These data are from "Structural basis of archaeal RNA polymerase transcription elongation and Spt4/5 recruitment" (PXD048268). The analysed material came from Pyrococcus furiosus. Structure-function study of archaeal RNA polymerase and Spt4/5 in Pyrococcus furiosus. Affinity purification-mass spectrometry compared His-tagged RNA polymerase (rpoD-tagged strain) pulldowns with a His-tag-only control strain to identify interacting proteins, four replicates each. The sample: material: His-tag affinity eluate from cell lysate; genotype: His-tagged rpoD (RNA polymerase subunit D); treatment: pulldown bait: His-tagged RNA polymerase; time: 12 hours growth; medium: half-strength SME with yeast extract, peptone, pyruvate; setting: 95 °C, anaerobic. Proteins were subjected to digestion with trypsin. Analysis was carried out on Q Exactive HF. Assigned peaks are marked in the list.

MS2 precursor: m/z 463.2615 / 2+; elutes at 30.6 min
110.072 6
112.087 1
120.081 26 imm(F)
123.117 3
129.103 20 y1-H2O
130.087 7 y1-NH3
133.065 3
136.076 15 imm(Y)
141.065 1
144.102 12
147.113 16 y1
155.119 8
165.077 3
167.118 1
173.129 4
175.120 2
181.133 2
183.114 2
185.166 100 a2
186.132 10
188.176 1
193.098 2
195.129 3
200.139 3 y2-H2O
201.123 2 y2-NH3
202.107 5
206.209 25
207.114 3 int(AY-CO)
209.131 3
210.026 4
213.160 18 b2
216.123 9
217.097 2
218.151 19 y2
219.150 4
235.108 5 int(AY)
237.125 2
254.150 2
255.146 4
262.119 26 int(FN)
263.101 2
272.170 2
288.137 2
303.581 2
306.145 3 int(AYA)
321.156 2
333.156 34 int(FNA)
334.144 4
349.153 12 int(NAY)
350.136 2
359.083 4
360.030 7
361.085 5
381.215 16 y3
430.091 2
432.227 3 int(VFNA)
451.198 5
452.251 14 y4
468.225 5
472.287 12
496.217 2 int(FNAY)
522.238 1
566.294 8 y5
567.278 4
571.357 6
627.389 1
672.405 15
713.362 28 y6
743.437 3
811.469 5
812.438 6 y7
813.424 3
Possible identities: {"LVFNAYAK": "near certain"}
Chemical formula: C45H68N10O11
Backbone bonds with an ion: 7 of 7
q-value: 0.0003
Source protein: DNA-directed RNA polymerase subunit Rpo3 (rpo3, Q8U0E4)
Species: Pyrococcus furiosus
Residues whose order the peaks leave open: none